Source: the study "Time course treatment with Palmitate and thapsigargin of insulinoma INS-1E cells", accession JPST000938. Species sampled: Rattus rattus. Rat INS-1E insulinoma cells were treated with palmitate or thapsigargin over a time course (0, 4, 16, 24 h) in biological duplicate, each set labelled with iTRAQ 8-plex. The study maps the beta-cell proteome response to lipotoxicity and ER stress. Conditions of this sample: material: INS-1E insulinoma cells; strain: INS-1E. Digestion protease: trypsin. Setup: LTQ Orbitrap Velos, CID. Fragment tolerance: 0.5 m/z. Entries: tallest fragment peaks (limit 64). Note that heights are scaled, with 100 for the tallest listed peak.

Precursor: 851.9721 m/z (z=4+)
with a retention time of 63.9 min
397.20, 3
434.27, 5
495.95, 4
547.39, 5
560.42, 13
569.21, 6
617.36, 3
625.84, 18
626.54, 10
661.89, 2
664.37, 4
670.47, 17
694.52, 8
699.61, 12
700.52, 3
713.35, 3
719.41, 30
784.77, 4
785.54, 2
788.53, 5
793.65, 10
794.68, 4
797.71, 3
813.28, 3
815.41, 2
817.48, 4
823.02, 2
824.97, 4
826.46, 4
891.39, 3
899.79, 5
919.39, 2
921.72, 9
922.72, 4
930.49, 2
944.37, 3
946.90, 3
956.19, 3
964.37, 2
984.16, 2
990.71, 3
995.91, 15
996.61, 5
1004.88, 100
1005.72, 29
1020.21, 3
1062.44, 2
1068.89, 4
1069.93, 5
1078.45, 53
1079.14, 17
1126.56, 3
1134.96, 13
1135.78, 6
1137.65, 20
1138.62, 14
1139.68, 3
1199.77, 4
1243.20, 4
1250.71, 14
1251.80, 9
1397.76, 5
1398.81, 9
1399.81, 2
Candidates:
#1 [iTRAQ8plex]-ELFVQSEIFPLETPAFAIK[iTRAQ8plex]EQGFR - very high, 99%
Elemental formula: C146[13C]14H246N36[15N]2O43
Mass error: -1.4 ppm
Bonds covered: 9 of 23
Source protein: GMP synthase [glutamine-hydrolyzing] (Gmps, Q4V7C6)
Protein positions: 47-70
Measured neutral mass: 3403.859 Da
Stretches of unproven order: S6-E7, L11-R24
Peak identities: 956.19 -> y14++, 1004.88 -> y15++ +P, 670.47 -> y15+++, 1078.45 -> y16++ +F, 719.41 -> y16+++, 1134.96 -> y17++ +I, 434.27 -> b1 +[iTRAQ8plex]-E, 547.39 -> b2 +L, 694.52 -> b3 +F, 793.65 -> b4 +V, 921.72 -> b5 +Q, 1137.65 -> b7 +SE, 1250.71 -> b8 +I, 625.84 -> b8++, 1397.76 -> b9 +F, 699.61 -> b9++, 794.68 -> b4 isotope, 922.72 -> b5 isotope, 1138.62 -> b7 isotope, 1251.80 -> b8 isotope